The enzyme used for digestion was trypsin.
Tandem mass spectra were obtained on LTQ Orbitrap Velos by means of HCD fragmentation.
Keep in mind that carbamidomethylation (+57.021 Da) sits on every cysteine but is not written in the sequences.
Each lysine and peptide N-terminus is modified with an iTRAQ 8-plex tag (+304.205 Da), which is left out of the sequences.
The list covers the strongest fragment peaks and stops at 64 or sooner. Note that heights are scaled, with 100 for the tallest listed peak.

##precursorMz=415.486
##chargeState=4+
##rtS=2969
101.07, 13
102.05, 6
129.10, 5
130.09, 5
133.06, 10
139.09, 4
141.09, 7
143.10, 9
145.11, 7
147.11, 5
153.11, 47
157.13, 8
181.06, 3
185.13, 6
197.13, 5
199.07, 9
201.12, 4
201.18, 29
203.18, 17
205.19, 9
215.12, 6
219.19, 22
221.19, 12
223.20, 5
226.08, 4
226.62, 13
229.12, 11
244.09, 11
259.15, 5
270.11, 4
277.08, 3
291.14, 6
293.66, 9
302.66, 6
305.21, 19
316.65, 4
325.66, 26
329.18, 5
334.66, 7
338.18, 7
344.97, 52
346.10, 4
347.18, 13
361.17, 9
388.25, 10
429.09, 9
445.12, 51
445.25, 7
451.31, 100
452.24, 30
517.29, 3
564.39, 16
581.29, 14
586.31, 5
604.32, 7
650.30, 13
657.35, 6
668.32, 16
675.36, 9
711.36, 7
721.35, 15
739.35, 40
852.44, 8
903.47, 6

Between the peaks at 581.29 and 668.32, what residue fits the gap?
Difference 87.03, in line with serine (S) (residue mass 87.03).

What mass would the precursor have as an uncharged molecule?
The calculation (m/z − 1.00728) × 4 returns 1657.915 Da.

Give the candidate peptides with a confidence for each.
  M[Oxidation]ESALDQLK | 99%

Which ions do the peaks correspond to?
101.07 is Imm-Q, 102.05 is Imm-E, 305.21 is tag ion, 451.31 is y1, 452.24 is b1, 517.29 is b2-64, 564.39 is y2, 581.29 is b2, 604.32 is b3-64, 650.30 is b3-18, 668.32 is b3, 675.36 is b4-64, 711.36 is a4, 721.35 is b4-18, 739.35 is b4, 852.44 is b5, 903.47 is b6-64

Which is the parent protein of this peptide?
Transaldolase (Taldo1, Q9EQS0, Rattus norvegicus), residues 11 to 19.

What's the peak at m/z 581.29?
Peak at m/z 581.29, assigned b2: the first 2 residues (ME), charge 1+.

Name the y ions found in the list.
y1 and y2.

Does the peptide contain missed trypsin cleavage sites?
None.